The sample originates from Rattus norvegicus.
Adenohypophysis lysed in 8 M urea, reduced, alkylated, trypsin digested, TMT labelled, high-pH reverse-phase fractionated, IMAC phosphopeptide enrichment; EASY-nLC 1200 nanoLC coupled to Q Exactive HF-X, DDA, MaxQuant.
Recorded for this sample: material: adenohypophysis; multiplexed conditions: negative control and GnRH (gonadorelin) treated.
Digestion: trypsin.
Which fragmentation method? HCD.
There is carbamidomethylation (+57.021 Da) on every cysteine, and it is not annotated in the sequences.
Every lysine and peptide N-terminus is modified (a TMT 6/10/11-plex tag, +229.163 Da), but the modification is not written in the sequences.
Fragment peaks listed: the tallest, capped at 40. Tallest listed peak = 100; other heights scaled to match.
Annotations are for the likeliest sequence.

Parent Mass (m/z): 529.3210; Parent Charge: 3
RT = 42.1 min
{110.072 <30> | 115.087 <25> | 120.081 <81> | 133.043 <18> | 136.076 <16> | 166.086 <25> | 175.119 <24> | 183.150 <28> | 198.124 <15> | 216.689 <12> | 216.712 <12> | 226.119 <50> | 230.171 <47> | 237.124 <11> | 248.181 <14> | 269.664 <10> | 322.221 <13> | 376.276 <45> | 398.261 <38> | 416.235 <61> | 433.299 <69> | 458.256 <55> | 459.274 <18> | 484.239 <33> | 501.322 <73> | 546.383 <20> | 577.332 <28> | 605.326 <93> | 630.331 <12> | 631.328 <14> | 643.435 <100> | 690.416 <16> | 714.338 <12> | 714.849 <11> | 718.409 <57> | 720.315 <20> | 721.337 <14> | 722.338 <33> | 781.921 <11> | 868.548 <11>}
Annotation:
y4 643.44
b3 605.33
imm. F 120.08
y2 433.30
b4 718.41
b2 458.26
int(PQ) 226.12
tag ion 230.17
y1 376.28
a3 577.33
y3 546.38
a4 690.42
int(PQ-CO) 198.12
y4++ 322.22
y6 868.55
Sequences that fit:
* NNFIPQPIGK (99%)
Mods: only the fixed ones; Chemical formula: C68[13C]8H122N16[15N]2O18; Calculated mass: 1584.9394 Da; Matched intensity: 55%; Cleavages seen: 7 of 9; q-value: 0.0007; Precursor neutral mass: 1584.941 Da; Order taken from the database: N1-N2, P5-Q6